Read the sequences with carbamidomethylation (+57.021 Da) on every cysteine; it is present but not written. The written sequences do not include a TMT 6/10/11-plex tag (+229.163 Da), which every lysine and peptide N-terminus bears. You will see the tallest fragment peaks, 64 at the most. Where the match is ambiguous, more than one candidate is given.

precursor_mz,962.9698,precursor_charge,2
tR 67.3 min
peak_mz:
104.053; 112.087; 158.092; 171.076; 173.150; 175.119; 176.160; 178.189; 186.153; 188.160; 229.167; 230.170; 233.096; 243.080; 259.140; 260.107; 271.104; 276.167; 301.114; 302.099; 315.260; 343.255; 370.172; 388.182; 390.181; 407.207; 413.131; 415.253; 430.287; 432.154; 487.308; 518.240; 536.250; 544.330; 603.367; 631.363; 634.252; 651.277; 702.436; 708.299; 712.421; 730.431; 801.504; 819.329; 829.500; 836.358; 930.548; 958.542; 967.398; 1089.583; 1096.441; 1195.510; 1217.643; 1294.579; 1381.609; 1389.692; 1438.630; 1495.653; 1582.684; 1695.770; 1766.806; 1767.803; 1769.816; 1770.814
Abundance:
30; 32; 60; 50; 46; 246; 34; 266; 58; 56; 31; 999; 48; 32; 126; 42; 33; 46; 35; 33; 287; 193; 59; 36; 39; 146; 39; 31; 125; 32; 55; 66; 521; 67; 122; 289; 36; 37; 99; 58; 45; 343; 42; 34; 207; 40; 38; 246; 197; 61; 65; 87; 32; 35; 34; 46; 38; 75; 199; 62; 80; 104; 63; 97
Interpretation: ISGGSVVEMQGDEMTR
Probability correct: 0.99
PTMs: only the fixed ones
Monoisotopic mass: 1923.9233 Da
Mass error: +0.9 ppm
Protein: Isocitrate dehydrogenase [NADP] cytoplasmic (IDH1, O75874)
Residues: 5-20
Protein's organism: Homo sapiens
Residues the ladder does not order: none
Ions assigned:
mz,ion
175.119,y1 +R
276.167,y2 +T
407.207,y3 +M
536.250,y4 +E
651.277,y5 +D
708.299,y6 +G
836.358,y7 +Q
967.398,y8 +M
1096.441,y9 +E
1195.510,y10 +V
1294.579,y11 +V
1381.609,y12 +S
1438.630,y13 +G
1495.653,y14 +G
1582.684,y15 +S
343.255,b1 +I
430.287,b2 +S
487.308,b3 +G
544.330,b4 +G
631.363,b5 +S
730.431,b6 +V
829.500,b7 +V
958.542,b8 +E
1089.583,b9 +M
1217.643,b10 +Q
1389.692,b12 +GD
158.092,y1-NH3
259.140,y2-NH3
390.181,y3-NH3
518.240,y4-H2O
634.252,y5-NH3
819.329,y7-NH3
712.421,b6-H2O
315.260,a1
603.367,a5
702.436,a6
801.504,a7
930.548,a8
233.096,internal-MT
260.107,internal-MQ
301.114,internal-QGD
302.099,internal-GDE
432.154,internal-MQGD
104.053,immonium M
112.087,immonium R-NH3
230.170,tag ion

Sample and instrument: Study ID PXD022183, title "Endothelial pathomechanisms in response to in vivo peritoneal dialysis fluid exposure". Taxonomy: Homo sapiens. Protease for the digest: trypsin. The fragmentation method was HCD, and the measurements were made on Q Exactive.